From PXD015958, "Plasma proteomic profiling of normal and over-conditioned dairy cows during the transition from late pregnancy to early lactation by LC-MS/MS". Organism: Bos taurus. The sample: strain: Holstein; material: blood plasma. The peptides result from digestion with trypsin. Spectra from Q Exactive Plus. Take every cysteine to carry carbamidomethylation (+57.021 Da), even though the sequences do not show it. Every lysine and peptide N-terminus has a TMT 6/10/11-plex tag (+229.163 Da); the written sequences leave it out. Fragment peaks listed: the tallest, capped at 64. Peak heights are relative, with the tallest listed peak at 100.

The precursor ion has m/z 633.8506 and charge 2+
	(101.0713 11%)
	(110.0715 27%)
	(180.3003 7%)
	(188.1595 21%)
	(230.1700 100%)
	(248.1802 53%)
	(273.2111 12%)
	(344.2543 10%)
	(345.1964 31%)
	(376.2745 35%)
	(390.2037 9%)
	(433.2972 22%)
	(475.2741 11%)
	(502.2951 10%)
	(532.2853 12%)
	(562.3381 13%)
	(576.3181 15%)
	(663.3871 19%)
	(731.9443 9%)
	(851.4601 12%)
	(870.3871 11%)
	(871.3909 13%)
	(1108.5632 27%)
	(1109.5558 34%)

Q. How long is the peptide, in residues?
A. Length: 8 residues.

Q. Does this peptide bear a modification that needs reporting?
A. No modification to report.

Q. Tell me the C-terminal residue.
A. Lysine, K.

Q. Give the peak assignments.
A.
y(1) +K: 376.2745
y(2) +G: 433.2972
y(3) +E: 562.3381
y(4) +T: 663.3871
y(6) +ST: 851.4601
b(1) +D: 345.1964
a(3): 475.2741
cleaved tag: 230.1700

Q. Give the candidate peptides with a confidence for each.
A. DASTTEGK (99%)

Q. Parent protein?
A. Glycosylation-dependent cell adhesion molecule 1 (GLYCAM1, P80195), residues 110 to 117.

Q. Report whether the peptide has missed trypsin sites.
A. It has none.